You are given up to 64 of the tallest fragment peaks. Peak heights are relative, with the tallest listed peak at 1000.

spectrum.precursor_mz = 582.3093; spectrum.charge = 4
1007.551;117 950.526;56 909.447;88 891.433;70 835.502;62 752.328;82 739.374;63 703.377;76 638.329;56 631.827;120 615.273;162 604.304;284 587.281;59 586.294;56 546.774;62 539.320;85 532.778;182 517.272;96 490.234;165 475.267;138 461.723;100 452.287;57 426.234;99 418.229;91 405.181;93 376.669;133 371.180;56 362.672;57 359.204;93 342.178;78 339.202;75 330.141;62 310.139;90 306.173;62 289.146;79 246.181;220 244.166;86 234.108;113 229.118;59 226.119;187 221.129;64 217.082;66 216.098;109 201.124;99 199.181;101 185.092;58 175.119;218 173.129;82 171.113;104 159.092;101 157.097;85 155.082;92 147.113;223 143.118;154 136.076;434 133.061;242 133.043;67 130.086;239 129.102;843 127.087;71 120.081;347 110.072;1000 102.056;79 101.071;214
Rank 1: unassigned

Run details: The sample comes from Rattus norvegicus. Experimental condition: method: nanoLC-MS/MS, data-dependent acquisition, label-free. Protein digestion was performed with trypsin.